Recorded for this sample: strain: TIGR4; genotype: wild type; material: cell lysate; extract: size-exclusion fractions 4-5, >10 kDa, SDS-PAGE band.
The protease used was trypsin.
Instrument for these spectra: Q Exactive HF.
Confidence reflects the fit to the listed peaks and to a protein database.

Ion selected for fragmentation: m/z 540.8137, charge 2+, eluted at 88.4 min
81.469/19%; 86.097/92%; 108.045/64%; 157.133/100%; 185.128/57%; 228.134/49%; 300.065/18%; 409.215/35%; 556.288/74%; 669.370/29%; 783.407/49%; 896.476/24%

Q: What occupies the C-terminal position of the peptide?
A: Arginine, R.

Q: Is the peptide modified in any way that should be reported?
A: Negative.

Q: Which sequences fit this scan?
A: ALLNLFSFR 0.99

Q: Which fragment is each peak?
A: 86.097 L/I immonium | 157.133 a2 | 185.128 b2 | 228.134 LN internal | 409.215 y3 | 556.288 y4 | 669.370 y5 | 783.407 y6

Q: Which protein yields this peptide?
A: Sucrose phosphorylase (gtfA, A0A0H2ZLN9, Streptococcus pneumoniae), residues 415 to 423.

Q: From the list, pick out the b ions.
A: b2.